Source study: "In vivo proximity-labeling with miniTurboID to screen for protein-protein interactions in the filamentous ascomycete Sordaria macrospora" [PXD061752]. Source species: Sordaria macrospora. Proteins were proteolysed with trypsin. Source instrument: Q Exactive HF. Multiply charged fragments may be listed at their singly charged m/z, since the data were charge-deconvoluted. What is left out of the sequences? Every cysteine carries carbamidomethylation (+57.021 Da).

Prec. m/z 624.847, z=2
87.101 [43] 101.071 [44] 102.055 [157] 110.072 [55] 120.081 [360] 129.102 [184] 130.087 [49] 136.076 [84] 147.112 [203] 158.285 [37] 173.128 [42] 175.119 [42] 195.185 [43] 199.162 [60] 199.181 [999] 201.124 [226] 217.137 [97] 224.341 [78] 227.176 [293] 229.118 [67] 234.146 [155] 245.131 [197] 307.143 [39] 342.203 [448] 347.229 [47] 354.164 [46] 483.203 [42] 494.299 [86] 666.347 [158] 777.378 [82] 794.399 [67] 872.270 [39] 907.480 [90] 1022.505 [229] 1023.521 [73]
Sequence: ILDIQGDFLSK [99%]
PTMs: none | Calculated mass: 1247.6762 Da | Share of listed intensity explained: 77% | Cleavages seen: 8 of 10 | Source protein: Glutamate synthase [NADH] (SMACR_02431, A0A8S8ZNE8) | Neutral mass: 1247.679 Da | Cleavage: one end was not made by the enzyme
Identified fragments: 147.112 y_1 +K, 234.146 y_2 +S, 347.229 y_3 +L, 494.299 y_4 +F, 666.347 y_6 +GD, 794.399 y_7 +Q, 907.480 y_8 +I, 1022.505 y_9 +D, 227.176 b_2 +IL, 342.203 b_3 +D, 129.102 y_1-H2O, 130.087 y_1-NH3, 777.378 y_7-NH3, 199.181 a_2, 173.128 internal-LS-CO, 201.124 internal-LS, 229.118 internal-LD, 101.071 imm Q, 120.081 imm F